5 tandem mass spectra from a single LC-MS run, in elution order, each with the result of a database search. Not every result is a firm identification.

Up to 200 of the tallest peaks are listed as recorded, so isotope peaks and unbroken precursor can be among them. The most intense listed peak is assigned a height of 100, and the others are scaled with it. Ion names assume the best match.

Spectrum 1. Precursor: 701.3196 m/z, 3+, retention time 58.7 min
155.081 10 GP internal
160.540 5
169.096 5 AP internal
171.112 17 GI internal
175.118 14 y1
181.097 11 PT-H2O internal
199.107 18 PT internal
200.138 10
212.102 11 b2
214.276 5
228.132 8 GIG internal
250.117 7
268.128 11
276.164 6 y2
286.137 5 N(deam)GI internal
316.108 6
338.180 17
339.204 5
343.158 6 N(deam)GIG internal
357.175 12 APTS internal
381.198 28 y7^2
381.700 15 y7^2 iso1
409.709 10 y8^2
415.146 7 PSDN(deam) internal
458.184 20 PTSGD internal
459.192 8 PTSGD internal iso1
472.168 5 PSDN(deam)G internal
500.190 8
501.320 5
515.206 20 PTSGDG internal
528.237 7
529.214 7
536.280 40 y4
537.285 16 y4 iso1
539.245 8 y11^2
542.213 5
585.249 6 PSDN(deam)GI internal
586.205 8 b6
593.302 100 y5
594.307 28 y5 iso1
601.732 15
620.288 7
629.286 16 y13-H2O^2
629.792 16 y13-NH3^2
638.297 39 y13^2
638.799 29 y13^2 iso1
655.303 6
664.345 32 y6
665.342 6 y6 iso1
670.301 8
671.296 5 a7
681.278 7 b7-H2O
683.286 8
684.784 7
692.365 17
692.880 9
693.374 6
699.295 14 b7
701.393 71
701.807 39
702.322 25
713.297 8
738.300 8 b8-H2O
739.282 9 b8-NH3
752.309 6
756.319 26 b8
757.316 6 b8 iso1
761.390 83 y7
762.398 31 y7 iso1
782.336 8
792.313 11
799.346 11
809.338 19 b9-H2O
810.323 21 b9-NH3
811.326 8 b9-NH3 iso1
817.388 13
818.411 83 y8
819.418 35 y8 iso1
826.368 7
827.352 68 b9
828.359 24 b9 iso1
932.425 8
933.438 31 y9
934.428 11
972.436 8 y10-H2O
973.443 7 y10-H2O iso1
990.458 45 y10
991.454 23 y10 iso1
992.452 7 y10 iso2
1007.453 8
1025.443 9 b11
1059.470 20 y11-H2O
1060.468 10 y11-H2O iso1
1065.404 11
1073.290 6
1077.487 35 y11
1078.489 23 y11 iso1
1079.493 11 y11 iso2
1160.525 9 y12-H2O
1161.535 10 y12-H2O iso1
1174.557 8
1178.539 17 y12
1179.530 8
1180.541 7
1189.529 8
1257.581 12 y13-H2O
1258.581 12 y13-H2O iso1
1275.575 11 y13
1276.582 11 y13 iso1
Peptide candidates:
  NPSDN(deam)GIGAPTSGDGPAGPYTR | 0.80
  N(deam)PSDNGIGAPTSGDGPAGPYTR | 0.05
  other | 0.15
Positional isomers that this scan does not fully resolve.

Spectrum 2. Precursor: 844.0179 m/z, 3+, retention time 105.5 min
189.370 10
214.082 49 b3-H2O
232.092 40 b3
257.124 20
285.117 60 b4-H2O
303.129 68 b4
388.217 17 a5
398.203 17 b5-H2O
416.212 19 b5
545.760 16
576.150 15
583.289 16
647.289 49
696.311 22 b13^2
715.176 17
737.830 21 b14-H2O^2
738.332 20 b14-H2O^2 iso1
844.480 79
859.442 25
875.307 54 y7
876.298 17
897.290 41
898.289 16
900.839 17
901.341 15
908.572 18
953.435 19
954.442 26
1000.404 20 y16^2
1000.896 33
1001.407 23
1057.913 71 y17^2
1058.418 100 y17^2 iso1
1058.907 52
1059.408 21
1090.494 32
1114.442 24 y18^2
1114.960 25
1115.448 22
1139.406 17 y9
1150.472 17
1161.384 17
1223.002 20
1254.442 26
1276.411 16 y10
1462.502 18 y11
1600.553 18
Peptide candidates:
  SGSAIDSISLHWDTYPSHC(cam)NTC(cam) plus a sodium ion in place of a proton (+21.982 Da), site not determined | 0.40
  other | 0.60

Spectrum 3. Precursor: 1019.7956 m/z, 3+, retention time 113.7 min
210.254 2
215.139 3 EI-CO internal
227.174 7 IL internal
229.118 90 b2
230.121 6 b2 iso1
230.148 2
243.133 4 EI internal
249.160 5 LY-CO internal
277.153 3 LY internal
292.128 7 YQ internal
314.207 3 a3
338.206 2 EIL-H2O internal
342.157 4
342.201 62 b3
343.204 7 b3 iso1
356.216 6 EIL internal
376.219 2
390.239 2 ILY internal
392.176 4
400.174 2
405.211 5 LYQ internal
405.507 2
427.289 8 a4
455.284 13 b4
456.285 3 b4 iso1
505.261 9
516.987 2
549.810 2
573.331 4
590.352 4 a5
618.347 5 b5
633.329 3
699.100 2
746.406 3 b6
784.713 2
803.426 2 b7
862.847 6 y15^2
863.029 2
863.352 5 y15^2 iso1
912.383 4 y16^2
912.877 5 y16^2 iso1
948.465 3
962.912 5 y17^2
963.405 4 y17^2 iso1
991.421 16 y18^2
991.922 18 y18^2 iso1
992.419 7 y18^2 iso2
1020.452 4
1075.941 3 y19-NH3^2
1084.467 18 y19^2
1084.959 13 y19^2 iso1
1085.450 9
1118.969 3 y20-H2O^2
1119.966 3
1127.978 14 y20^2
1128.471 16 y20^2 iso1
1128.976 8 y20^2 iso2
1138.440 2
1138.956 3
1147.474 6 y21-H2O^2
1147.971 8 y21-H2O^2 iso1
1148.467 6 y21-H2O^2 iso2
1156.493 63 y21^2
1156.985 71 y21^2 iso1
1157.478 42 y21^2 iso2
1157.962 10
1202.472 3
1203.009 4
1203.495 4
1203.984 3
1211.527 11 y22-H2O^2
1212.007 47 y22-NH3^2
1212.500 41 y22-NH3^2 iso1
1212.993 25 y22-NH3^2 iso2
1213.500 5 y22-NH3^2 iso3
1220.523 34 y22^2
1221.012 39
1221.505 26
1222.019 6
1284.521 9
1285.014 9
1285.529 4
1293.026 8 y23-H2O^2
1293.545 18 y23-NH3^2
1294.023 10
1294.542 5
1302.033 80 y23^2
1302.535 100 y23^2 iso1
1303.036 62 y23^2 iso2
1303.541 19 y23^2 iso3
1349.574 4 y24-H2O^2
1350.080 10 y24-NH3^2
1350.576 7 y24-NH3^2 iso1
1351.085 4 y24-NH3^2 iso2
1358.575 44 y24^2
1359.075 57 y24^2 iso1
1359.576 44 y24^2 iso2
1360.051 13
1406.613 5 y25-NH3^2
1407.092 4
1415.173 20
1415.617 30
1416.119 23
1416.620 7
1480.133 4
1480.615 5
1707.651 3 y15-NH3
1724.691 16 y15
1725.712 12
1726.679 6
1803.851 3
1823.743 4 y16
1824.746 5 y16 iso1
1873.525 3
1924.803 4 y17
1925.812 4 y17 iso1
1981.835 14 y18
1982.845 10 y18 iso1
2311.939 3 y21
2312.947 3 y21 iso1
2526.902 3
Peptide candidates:
  VEILYQGSWGTVCDDSWDLNDANVVCR | 0.90
Formula: C132H197N35O45S2
Cleavages seen: 11 of 26

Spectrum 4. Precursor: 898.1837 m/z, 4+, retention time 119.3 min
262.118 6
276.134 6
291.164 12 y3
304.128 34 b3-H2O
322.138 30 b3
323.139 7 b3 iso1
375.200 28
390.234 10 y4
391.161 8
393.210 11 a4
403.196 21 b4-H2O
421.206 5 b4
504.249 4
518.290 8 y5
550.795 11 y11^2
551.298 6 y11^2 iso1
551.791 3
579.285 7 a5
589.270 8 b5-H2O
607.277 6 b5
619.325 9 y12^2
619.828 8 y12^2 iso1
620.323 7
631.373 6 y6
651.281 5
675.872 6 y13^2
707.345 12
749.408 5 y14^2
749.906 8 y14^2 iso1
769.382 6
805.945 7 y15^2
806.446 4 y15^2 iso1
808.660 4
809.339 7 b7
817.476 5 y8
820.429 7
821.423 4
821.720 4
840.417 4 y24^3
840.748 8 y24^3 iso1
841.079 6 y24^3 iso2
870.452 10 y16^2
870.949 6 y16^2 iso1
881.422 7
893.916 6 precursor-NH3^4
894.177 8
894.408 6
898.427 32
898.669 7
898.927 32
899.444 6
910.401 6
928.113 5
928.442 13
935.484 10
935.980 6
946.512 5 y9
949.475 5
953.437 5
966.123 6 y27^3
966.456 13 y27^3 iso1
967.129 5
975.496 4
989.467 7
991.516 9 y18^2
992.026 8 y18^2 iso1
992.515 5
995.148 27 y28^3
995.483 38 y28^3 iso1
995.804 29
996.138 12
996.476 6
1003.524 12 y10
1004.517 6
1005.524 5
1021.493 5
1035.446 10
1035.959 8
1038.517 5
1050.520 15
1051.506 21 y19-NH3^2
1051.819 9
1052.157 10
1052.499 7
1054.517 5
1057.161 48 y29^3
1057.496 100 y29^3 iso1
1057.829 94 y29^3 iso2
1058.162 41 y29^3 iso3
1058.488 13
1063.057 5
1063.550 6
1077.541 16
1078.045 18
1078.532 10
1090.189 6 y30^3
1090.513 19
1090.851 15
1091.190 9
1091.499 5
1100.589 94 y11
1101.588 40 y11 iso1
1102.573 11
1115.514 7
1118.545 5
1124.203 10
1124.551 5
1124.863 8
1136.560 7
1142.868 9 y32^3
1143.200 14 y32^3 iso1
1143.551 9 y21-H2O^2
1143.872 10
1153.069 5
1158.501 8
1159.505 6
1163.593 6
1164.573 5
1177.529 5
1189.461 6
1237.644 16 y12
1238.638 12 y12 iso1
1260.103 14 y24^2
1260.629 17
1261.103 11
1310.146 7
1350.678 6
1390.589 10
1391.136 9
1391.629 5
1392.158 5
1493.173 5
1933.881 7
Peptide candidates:
  YGTVWSDYVGGTQGDLEEIFLHPGESVIQVSGK, carrying a sodium ion in place of a proton (+21.982 Da) at an undetermined site | 0.90

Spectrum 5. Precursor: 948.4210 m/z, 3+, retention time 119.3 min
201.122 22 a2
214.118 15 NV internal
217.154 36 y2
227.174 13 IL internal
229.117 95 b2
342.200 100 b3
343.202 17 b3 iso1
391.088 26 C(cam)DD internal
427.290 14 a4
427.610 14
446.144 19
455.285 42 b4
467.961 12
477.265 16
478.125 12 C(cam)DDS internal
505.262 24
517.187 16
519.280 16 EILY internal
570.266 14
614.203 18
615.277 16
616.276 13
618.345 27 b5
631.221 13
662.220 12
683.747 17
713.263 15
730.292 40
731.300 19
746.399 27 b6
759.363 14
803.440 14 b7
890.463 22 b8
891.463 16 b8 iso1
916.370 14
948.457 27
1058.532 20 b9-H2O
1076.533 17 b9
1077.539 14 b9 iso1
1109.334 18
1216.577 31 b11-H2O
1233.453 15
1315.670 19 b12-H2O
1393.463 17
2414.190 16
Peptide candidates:
  VEILYQGSWGTVC(cam)DDSWDTNDANVV | 0.90
Formula: C123H179N31O45S
Cleavages seen: 9 of 24

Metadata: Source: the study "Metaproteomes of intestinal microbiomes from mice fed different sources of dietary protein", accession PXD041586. Sample conditions: strain: C57BL/6J; material: feces; treatment: 20% casein protein diet. The protein sample was treated with trypsin for digestion. How were the spectra acquired? On Q Exactive HF, using HCD.